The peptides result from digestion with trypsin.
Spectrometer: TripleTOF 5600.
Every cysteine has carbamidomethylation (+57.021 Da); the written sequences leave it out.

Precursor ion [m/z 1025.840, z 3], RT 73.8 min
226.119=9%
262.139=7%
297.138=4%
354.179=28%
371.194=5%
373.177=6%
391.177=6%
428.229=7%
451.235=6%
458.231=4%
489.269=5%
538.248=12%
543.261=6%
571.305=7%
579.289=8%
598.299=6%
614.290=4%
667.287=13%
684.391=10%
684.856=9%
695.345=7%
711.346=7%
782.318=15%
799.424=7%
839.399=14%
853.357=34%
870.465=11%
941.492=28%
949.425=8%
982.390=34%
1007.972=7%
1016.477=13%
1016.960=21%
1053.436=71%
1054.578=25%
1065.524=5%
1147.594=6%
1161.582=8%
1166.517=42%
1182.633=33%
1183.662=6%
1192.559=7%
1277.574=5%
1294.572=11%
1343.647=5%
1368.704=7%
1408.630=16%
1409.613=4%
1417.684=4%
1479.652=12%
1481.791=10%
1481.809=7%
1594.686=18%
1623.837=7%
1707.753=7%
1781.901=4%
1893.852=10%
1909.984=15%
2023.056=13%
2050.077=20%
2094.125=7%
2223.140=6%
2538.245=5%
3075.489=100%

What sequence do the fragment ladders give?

Precursor (3+) at m/z 1025.840: neutral mass 3074.498 Da.

y series | from C-terminus | start H2O + H+ (19.018):
y2 262.139: +243.121 = maybe D + K, or R + S; order not shown
y3 391.177: +129.038 = E
y4 538.248: +147.071 = F
y5 667.287: +129.039 = E
y6 782.318: +115.031 = D
y7 853.357: +71.039 = A
y8 982.390: +129.033 = E
y9 1053.436: +71.046 = A
y10 1166.517: +113.081 = L/I
y11 1294.572: +128.055 = Q
y12 1408.630: +114.058 = N
y13 1479.652: +71.022 = A
y14 1594.686: +115.034 = D
y15 1707.753: +113.067 = L/I
y16 1893.852: +186.099 = W
Subtracting the last y ion from MH+: 1181.65 = a stretch of undetermined residues

b ions read from the N-terminal end; the starting point is a proton (1.007):
b? 571.305: +570.298 = a stretch of undetermined residues
b? 684.391: +113.086 = L/I
b? 799.424: +115.033 = D
b? 870.465: +71.041 = A
b? 941.492: +71.027 = A
b? 1054.578: +113.086 = L/I
b? 1182.633: +128.055 = Q
b? 1368.704: +186.071 = W
b? 1481.791: +113.087 = L/I
b? 1781.901: +300.110 = maybe H + Y, or N + W; order not shown
b? 2023.056: +241.155 = maybe L/I + Q; order not shown
b? 2223.140: +200.084 = maybe A + E; order not shown
b? 2538.245: +315.105 = maybe E + W; order not shown

That gives <gap 570.298>LDAALQWLDANQLAEADEFE<gap 243.121>; these steps do not settle the rest. Each L may be isoleucine.

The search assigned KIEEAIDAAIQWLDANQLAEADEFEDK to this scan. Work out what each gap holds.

The gap of 570.298 is KIEEA, calculated 570.301.
The gap of 243.121 is DK, calculated 243.122.
Total: 3074.472 Da calculated, 3074.498 Da from the precursor.

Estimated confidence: good
Interpreted peaks:
  262.139 y2
  371.194 AIDA internal
  373.177 y3-H2O
  391.177 y3
  428.229 IQW internal
  538.248 y4
  571.305 b5
  667.287 y5
  684.391 b6
  684.856 b12++
  782.318 y6
  799.424 b7
  853.357 y7
  870.465 b8
  941.492 b9
  982.390 y8
  1053.436 y9
  1054.578 b10
  1147.594 b21++
  1166.517 y10
  1182.633 b11
  1277.574 y11-NH3
  1294.572 y11
  1368.704 b12
  1408.630 y12
  1479.652 y13
  1481.791 b13
  1594.686 y14
  1707.753 y15
  1781.901 b16
  1893.852 y16
  1909.984 b17
  2023.056 b18
  2094.125 b19
  2223.140 b20
  2538.245 b23
  3075.489 prec